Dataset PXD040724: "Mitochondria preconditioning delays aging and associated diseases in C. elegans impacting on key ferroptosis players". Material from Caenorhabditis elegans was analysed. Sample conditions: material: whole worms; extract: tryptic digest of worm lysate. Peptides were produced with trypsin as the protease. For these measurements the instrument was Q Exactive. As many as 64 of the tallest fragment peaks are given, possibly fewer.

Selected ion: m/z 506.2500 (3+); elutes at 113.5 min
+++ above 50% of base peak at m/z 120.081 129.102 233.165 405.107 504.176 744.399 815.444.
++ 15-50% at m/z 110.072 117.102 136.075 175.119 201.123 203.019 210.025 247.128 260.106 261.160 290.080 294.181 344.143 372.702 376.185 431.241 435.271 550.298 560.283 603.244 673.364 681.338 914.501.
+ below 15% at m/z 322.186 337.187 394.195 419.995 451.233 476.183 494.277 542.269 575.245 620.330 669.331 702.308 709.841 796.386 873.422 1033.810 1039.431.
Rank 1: VC[Carbamidomethyl]EDVVAALEHFK
Match confidence: probable, 90%
Runners-up: none in contention
Modifications: carbamidomethylation on C2
Formula: C67H105N17O21S
Matched intensity: 59%
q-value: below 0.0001
Protein: Cysteine--tRNA ligase, cytoplasmic (cars-1, O76618)
Residues: 282-294
Protein's organism: Caenorhabditis elegans
Observed mass: 1515.728 Da
Labelled peaks: immonium F (120.081), y7 (815.444), y1-H2O (129.102), b4 (504.176), int C[Carbamidomethyl]ED (405.107), y6 (744.399), b5 (603.244), y5 (673.364), immonium H (110.072), y8 (914.501), y3 (431.241), y4 (560.283), b2 (260.106), y2 (294.181), int C[Carbamidomethyl]E (290.080), int EDV (344.143), y6^2 (372.702), a4 (476.183), y4-H2O (542.269), a5 (575.245), y11-H2O^2 (620.330), y5^2 (337.187), b6 (702.308)